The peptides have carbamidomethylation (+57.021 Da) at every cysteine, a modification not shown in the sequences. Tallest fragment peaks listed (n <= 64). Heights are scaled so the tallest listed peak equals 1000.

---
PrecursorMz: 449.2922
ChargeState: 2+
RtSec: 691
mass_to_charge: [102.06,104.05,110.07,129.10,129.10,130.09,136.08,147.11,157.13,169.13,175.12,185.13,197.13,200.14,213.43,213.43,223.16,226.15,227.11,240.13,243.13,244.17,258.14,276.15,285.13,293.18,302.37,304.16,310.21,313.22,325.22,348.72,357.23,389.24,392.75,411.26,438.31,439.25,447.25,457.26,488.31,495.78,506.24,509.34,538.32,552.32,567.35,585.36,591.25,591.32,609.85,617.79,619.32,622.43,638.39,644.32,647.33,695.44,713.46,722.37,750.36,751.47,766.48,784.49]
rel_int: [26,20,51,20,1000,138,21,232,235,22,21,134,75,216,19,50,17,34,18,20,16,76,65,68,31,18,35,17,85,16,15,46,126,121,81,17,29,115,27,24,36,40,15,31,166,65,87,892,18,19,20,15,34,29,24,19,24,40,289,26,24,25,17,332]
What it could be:
#1 IAKPVLEK, probability 99%
Modified residues: none
Elemental formula: C42H76N10O11
Theoretical neutral mass: 896.5695 Da
Error: +0.4 ppm
Bond coverage: 7 of 7
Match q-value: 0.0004
Precursor neutral mass: 896.570 Da
Peak annotations:
ion	m/z
Imm-E	102.06
y1-H2O	129.10
y1-NH3	130.09
y1	147.11
a2	157.13
b2	185.13
b4-NH3(2+)	197.13
int. AK	200.14
int. KP	226.15
int. LE	243.13
y2-H2O	258.14
y2	276.15
y5(2+)	293.18
int. PVL	310.21
b3	313.22
int. KPV	325.22
y6-NH3(2+)	348.72
y6(2+)	357.23
y3	389.24
y7(2+)	392.75
int. KPVL	438.31
int. PVLE	439.25
y4	488.31
b5	509.34
y5-H2O	567.35
y5	585.36
b6	622.43
y6-H2O	695.44
y6	713.46
b7	751.47
y7-H2O	766.48
y7	784.49

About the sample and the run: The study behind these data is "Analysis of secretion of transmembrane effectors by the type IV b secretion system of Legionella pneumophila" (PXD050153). The origin of the sample is Legionella pneumophila. The enzyme used for digestion was trypsin. Tandem mass spectra were obtained on Q Exactive by means of HCD fragmentation.